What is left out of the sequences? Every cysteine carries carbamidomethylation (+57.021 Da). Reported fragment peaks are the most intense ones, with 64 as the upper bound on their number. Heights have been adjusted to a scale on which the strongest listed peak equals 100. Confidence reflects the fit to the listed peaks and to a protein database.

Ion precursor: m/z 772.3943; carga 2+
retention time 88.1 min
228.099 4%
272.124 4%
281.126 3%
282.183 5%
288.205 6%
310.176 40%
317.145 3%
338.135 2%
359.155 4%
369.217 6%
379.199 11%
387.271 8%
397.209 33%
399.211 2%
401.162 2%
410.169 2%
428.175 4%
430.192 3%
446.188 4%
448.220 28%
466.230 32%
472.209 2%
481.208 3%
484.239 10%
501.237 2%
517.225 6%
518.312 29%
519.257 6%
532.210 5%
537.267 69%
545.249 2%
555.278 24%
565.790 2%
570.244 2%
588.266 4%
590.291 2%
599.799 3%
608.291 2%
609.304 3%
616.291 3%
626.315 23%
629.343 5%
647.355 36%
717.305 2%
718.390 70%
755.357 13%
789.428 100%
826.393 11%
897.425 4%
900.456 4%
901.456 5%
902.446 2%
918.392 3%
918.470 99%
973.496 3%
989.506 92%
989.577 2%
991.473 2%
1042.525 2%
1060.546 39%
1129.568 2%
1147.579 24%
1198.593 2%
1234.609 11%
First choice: (-17.03)-QVVSSAAEAAEMVLR - 0.99
PTMs: cyclisation to pyroglutamate on the N-terminus
Calculated monoisotopic mass: 1542.7712 Da
Error: +1.8 ppm
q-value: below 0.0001
Labelled peaks: 272.124 (int AAE), 282.183 (a3+), 288.205 (y2+), 310.176 (b3+), 317.145 (int SSAA), 359.155 (int SAAE), 379.199 (b4-H2O+), 387.271 (y3+), 397.209 (b4+), 466.230 (b5-H2O+), 484.239 (b5+), 518.312 (y4+), 537.267 (b6-H2O+), 555.278 (b6+), 626.315 (b7+), 629.343 (y5-H2O+), 647.355 (y5+), 718.390 (y6+), 755.357 (b8+), 789.428 (y7+), 826.393 (b9+), 897.425 (b10+), 900.456 (y8-H2O+), 901.456 (y8-H2O+ iso1), 918.470 (y8+), 989.506 (y9+), 1042.525 (y10-H2O+), 1060.546 (y10+), 1129.568 (y11-H2O+), 1147.579 (y11+), 1234.609 (y12+)

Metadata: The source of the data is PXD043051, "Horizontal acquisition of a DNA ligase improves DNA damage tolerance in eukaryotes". The biological material was derived from Adineta vaga. Experimental condition: material: whole animal soluble protein extract. For digestion, trypsin was used. Instrument for these spectra: timsTOF Pro.